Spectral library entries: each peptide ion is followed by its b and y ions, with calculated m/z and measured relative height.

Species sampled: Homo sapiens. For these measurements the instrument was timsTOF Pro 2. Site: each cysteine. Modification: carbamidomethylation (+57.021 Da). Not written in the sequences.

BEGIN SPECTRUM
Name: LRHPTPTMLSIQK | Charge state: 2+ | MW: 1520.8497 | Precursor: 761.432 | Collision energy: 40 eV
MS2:
270.192 <100> <b2>; 275.171 <70> <y2>; 475.287 <84> <y4>; 605.352 <10> <b5>; 719.412 <11> <y6>; 820.460 <58> <y7>; 917.512 <59> <y8>; 934.493 <58> <b8>; 1047.577 <39> <b9>; 1115.613 <34> <y10>
1247.693 <27> <b11>
END SPECTRUM

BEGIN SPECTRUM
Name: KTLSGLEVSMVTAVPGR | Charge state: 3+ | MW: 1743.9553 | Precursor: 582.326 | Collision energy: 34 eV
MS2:
329.193 <100> <y3>; 343.234 <27> <b3>; 428.262 <57> <y4>; 430.266 <47> <b4>; 458.261 <16> <b9^2+>; 487.287 <24> <b5>; 499.299 <96> <y5>; 600.346 <53> <y6>; 600.372 <33> <b6>; 659.358 <3> <b13^2+>
699.415 <92> <y7>; 708.892 <25> <b14^2+>; 729.414 <40> <b7>; 828.483 <6> <b8>; 830.455 <34> <y8>; 915.515 <24> <b9>; 917.487 <22> <y9>; 1016.556 <14> <y10>; 1046.555 <16> <b10>
END SPECTRUM

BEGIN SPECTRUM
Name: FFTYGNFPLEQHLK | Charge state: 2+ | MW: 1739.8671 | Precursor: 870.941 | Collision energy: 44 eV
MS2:
260.197 <3> <y2>; 295.144 <65> <b2>; 396.192 <75> <b3>; 397.256 <22> <y3>; 525.314 <31> <y4>; 559.255 <16> <b4>; 616.277 <21> <b5>; 654.357 <22> <y5>; 730.320 <34> <b6>; 767.441 <25> <y6>
864.494 <100> <y7>; 877.388 <34> <b7>; 1011.562 <40> <y8>; 1125.605 <29> <y9>; 1182.627 <32> <y10>; 1216.567 <19> <b10>; 1345.690 <20> <y11>; 1446.738 <29> <y12>; 1481.685 <17> <b12>
END SPECTRUM

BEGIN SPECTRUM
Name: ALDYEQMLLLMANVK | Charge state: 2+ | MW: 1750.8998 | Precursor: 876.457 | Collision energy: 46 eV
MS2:
246.181 <52> <y2>; 300.155 <100> <b3>; 360.224 <50> <y3>; 431.261 <96> <y4>; 463.219 <22> <b4>; 562.302 <50> <y5>; 592.261 <24> <b5>; 675.386 <39> <y6>; 720.320 <30> <b6>; 788.470 <80> <y7>
851.360 <32> <b7>; 901.554 <25> <y8>; 964.444 <36> <b8>; 1032.594 <60> <y9>; 1077.529 <34> <b9>; 1160.653 <51> <y10>; 1190.613 <14> <b10>; 1289.696 <64> <y11>; 1392.690 <36> <b12>; 1452.759 <5> <y12>
END SPECTRUM